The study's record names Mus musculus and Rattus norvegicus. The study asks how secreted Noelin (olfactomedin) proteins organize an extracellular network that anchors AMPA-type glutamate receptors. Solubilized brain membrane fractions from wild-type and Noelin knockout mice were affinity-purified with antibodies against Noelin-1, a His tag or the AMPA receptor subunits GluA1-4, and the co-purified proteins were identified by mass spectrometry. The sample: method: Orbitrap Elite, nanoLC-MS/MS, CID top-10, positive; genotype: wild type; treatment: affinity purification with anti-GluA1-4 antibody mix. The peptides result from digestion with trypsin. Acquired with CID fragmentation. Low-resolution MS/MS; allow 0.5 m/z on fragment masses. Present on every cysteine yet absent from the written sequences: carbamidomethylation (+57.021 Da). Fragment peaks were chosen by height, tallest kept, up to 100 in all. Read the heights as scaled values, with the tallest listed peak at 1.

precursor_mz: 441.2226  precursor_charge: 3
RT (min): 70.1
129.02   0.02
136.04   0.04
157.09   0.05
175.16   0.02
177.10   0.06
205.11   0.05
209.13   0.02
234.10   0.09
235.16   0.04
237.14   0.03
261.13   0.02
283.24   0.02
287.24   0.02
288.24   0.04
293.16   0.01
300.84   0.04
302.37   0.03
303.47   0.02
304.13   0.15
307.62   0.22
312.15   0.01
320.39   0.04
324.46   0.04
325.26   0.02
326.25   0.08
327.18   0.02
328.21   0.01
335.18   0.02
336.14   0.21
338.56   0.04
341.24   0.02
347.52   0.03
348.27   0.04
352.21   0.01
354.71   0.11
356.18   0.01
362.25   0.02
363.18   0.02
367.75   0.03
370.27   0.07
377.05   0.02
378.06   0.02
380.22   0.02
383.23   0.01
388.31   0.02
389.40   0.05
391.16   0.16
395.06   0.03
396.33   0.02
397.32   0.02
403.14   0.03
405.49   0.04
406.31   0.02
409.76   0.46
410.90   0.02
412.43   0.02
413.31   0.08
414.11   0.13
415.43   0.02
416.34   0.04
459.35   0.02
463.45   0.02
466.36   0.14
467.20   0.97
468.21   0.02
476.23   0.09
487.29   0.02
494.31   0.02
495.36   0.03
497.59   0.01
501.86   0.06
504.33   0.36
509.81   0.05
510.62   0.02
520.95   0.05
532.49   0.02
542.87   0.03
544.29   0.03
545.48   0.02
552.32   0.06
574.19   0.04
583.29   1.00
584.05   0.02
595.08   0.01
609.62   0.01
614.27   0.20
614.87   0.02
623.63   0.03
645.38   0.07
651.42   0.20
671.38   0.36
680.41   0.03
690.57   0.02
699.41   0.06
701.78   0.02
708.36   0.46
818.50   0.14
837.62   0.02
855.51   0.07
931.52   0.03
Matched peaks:
y1 175.16
y2 304.13
y3 467.20
y3(2+) 234.10
y4 614.27
y4(2+) 307.62
y5 671.38
y5(2+) 336.14
y6 818.50
y6(2+) 409.76
y7 931.52
y7(2+) 466.36
y9(2+) 583.29
b4 391.16
b5 504.33
b6 651.42
b7 708.36
b7(2+) 354.71
b8 855.51
b9(2+) 509.81
immonium Y 136.04
y3+i 468.21
First choice: GVYAIFGFYER
How sure: 99%
Theoretical neutral mass: 1320.6503 Da
Intensity explained: 69%
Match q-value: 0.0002